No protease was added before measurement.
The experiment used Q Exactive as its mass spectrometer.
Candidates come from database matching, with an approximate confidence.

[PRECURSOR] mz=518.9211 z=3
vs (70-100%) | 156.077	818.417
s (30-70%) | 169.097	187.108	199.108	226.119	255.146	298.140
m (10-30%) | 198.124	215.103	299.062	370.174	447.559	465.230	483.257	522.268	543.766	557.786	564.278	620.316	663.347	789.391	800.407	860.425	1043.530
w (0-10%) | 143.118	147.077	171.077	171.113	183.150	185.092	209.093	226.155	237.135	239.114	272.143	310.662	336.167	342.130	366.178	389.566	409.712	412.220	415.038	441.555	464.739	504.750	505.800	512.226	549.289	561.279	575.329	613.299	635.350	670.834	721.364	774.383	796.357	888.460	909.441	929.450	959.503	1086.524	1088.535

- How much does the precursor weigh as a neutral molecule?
  Subtract 1.00728 from the m/z and multiply the result by 3: 1553.741 Da.

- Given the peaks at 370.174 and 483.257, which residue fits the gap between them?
  Between the peaks lies a gap of 113.083, matching leucine or isoleucine (L/I), for which the residue mass is 113.084.

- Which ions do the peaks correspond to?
  156.077,y1
255.146,y2
370.174,y3
483.257,y4
620.316,y5
310.662,y5²⁺
721.364,y6
818.417,y7
409.712,y7²⁺
1043.530,y9
522.268,y9²⁺
557.786,y10²⁺
670.834,y12²⁺
447.559,y12³⁺
215.103,b2
237.135,y2-H2O
800.407,y7-H2O
929.450,y8-NH3
464.739,y8-H2O²⁺
465.230,y8-NH3²⁺
613.299,y11-H2O²⁺
187.108,a2
169.097,internal-AP
171.113,internal-PT-CO
198.124,internal-PQ-CO
199.108,internal-PT
226.119,internal-PQ
239.114,internal-TH
298.140,internal-PEA
336.167,internal-PTH
342.130,internal-DPE
366.178,internal-HID
561.279,internal-PQPTH
564.278,internal-PTHID
663.347,internal-PTHIDV

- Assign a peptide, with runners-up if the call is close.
  VDPEAPQPTHIDVH
Est. probability: 99%
Other possibilities: none found